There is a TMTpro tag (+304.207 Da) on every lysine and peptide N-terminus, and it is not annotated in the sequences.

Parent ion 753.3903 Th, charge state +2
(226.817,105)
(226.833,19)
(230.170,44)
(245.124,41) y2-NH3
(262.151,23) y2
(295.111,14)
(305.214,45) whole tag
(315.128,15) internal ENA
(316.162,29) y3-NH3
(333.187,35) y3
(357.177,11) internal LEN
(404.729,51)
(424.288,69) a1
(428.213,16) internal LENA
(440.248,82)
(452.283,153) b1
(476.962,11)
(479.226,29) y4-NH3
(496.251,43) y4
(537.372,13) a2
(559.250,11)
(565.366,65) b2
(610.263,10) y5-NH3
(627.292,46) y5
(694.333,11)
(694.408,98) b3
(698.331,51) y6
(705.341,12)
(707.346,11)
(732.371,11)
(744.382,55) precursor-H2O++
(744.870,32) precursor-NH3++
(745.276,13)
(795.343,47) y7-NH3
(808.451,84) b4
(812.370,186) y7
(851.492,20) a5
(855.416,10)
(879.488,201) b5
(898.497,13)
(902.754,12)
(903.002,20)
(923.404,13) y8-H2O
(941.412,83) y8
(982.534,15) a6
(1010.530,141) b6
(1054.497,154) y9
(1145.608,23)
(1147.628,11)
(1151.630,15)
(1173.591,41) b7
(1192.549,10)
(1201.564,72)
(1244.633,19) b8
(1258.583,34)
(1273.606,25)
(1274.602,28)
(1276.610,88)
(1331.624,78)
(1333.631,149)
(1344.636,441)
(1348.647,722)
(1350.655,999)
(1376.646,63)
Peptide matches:
- FLENAMYASR	0.99
PTMs: only the fixed ones
Formula: C61[13C]7H105N15[15N]2O19S
Calculated monoisotopic mass: 1504.7669 Da
Precursor error: -0.6 ppm
Explained intensity: 37%
Stretches of unproven order: S9-R10

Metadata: Digest: trypsin. Instrument = Orbitrap Fusion Lumos.